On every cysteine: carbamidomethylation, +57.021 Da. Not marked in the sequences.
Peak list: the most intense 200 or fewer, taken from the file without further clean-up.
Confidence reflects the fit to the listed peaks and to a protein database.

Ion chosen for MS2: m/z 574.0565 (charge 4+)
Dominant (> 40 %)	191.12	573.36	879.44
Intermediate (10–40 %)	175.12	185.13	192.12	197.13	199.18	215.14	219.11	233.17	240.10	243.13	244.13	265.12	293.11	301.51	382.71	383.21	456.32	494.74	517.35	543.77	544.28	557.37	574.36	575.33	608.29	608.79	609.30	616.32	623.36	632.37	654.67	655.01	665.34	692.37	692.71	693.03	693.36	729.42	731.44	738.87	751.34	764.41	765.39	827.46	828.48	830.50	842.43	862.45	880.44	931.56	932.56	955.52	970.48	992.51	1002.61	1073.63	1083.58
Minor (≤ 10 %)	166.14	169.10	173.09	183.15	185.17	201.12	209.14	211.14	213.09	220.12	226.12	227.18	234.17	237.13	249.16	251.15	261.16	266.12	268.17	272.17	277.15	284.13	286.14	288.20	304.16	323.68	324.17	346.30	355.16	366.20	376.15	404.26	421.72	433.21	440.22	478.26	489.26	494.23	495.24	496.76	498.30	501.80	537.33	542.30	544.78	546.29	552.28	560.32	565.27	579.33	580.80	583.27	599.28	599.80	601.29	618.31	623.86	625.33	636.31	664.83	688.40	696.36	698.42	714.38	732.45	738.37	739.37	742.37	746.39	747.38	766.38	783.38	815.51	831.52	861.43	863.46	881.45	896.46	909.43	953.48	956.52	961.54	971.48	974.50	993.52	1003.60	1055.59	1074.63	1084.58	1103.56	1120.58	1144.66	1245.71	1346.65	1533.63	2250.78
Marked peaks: a2 191.12 | a2 iso1 192.12 | b2 219.11 | b2 iso1 220.12 | int(LDG) 286.14 | y6^2 382.71 | y6^2 iso1 383.21 | int(LDGF) 433.21 | y7^2 440.22 | y8^2 496.76 | int(LLDR) 498.30 | b5-18 542.30 | y9-17^2 552.28 | b5 560.32 | y10-17^2 616.32 | y16^3 654.67 | y16^3 iso1 655.01 | y17^3 692.37 | y17^3 iso1 692.71 | y6-18 746.39 | y6-17 747.38 | y6 764.41 | y7-18 861.43 | y7 879.44 | y7 iso1 880.44 | y7 iso2 881.45 | y8-18 974.50 | y8 992.51 | y8 iso1 993.52 | y9-17 1103.56 | y9 1120.58
Proposed peptide: AFLLDRLSEQQLDGFRQEK
Probability: 90%
Could also be: n/a
Modified residues: none; Precursor mass error: +4.6 ppm; Cleavages seen: 7 of 18; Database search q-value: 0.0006; Taxon: Streptomyces peucetius; Residues whose order the peaks leave open: A1-F2, L4-D5, R6-Q10, G14-K19

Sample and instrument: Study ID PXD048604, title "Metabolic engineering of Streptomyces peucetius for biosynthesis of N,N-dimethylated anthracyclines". Species of origin: Streptomyces peucetius subsp. caesius. Digested with trypsin. Measured on Q Exactive HF (HCD).